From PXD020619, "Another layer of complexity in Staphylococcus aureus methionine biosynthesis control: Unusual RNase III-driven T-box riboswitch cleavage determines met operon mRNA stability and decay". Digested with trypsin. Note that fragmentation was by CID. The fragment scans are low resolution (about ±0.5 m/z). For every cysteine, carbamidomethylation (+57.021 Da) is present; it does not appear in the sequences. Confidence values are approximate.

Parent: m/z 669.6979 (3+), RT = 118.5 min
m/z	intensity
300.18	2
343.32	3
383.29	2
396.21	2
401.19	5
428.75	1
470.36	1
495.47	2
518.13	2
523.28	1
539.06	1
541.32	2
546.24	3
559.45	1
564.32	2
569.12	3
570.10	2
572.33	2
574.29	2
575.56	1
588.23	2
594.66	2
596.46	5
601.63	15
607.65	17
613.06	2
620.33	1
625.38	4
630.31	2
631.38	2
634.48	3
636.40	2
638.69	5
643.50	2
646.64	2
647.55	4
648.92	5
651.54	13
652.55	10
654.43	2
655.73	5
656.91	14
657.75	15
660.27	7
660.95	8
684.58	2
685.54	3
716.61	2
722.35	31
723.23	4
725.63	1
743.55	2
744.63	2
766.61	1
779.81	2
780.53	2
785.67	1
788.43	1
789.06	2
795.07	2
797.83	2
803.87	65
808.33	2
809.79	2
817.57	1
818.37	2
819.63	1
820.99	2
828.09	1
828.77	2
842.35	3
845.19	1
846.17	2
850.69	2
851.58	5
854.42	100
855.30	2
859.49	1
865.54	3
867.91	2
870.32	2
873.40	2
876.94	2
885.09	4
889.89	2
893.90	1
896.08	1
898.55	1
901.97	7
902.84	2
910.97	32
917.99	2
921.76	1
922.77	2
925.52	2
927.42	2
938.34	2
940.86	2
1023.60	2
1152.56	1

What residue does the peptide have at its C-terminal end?
The residue is lysine (K).

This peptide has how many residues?
Peptide length = 17 residues.

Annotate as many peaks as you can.
mz,ion
685.54,y6
343.32,y6^2
601.63,y10^2
722.35,y12^2
803.87,y13^2
854.42,y14^2
910.97,y15^2
607.65,y15^3
300.18,b3
401.19,b4
564.32,b5
656.91,y11-18^2
657.75,y11-17^2
546.24,b5-18

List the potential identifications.
1. DALTYIENCELPVVVK(+8.01)K(+8.01) (confident, 99%)

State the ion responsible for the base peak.
The annotation at m/z 854.42 is y14^2, which stands for the last 14 residues (TYIENCELPVVVKK), charge 2+.

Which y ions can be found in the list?
y6, y10, y12, y13, y14 and y15.

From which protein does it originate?
Phosphoribosylamine--glycine ligase (purD, P65895), residues 129 to 145.

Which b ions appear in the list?
b3, b4 and b5.